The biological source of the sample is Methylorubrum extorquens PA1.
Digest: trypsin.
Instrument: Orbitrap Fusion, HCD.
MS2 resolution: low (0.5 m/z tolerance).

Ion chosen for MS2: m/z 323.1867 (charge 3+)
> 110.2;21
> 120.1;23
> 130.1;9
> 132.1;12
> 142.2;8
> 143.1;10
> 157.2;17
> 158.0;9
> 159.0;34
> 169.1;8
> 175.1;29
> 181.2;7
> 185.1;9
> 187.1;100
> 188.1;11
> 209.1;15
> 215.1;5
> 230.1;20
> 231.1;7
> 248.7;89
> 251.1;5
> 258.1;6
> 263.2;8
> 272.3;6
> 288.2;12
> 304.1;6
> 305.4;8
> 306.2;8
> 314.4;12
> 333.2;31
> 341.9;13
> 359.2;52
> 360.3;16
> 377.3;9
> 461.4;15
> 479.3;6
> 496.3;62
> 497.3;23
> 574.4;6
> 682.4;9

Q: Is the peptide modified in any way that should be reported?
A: No, none.

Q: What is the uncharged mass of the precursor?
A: In daltons, 966.538, from (m/z − 1.00728) × 3.

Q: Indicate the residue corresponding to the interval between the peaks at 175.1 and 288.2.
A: Observed difference: 113.1. Matching residue: leucine or isoleucine (L/I). Residue mass: 113.1.

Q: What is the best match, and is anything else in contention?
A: TLAWHAIR
Match confidence: 99%
Next best: -

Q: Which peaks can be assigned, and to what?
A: 110.2 Imm-H, 157.2 y(1)-H2O, 159.0 Imm-W, 175.1 y(1), 187.1 a(2), 215.1 b(2), 248.7 y(4)²⁺, 258.1 a(3), 288.2 y(2), 305.4 b(5)²⁺, 341.9 y(5)²⁺, 359.2 y(3), 360.3 y(3) isotope, 377.3 y(6)²⁺, 479.3 y(4)-NH3, 496.3 y(4), 497.3 y(4) isotope, 682.4 y(5)

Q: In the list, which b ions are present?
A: b2 and b5.